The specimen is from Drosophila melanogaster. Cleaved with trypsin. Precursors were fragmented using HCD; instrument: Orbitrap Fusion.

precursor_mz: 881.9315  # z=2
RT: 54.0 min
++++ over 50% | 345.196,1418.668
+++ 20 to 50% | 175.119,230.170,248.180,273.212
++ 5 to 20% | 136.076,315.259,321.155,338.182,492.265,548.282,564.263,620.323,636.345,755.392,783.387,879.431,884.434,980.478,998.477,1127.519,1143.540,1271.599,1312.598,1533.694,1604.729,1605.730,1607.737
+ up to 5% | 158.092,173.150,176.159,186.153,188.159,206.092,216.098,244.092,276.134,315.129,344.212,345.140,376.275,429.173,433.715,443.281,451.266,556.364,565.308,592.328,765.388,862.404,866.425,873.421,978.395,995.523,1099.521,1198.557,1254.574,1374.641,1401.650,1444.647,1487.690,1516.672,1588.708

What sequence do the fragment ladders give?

The precursor is at m/z 881.9315, its charge is 2+, and its neutral mass is 1761.848 Da.

y ions: C-terminus first, starting mass water plus a proton (19.018):
y1 175.119: +156.101 = R
y2 338.182: +163.063 = Y
y3 451.266: +113.084 = L/I
y4 565.308: +114.042 = N
y5 636.345: +71.037 = A
y6 765.388: +129.043 = E
y7 879.431: +114.043 = N
y8 980.478: +101.047 = T
y9 1143.540: +163.062 = Y
y10 1271.599: +128.059 = Q
y11 1418.668: +147.069 = F
Subtract the last y ion from the whole peptide (MH+): 344.19 = D with the terminal +229.16

b series, reading in from the N-terminus, initial value a proton (1.007):
b1 345.196: +344.189 = D with the terminal +229.16
b2 492.265: +147.069 = F
b3 620.323: +128.058 = Q
b4 783.387: +163.064 = Y
b5 884.434: +101.047 = T
b6 998.477: +114.043 = N
b7 1127.519: +129.042 = E
b8 1198.557: +71.038 = A
b9 1312.598: +114.041 = N
Subtracting water and the last b ion from MH+: 432.25 = an unread stretch

The sequence assigned to this spectrum is [TMT6plex]-DFQYTNEANIYR, and its computed mass is 1761.853 Da. These steps cannot tell L from I.

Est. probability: 99%
Annotated peaks: 175.119 -> y1 | 338.182 -> y2 | 451.266 -> y3 | 565.308 -> y4 | 636.345 -> y5 | 765.388 -> y6 | 879.431 -> y7 | 980.478 -> y8 | 1143.540 -> y9 | 1271.599 -> y10 | 1418.668 -> y11 | 345.196 -> b1 | 492.265 -> b2 | 620.323 -> b3 | 783.387 -> b4 | 884.434 -> b5 | 998.477 -> b6 | 1127.519 -> b7 | 1198.557 -> b8 | 1312.598 -> b9 | 158.092 -> y1-NH3 | 321.155 -> y2-NH3 | 548.282 -> y4-NH3 | 862.404 -> y7-NH3 | 1254.574 -> y10-NH3 | 1401.650 -> y11-NH3 | 866.425 -> b5-H2O | 592.328 -> a3 | 755.392 -> a4 | 1099.521 -> a7 | 873.421 -> parent-NH3++ | 216.098 -> int(TN) | 244.092 -> int(NE) | 276.134 -> int(FQ) | 315.129 -> int(NEA) | 345.140 -> int(TNE) | 429.173 -> int(NEAN) | 136.076 -> imm Y | 230.170 -> intact tag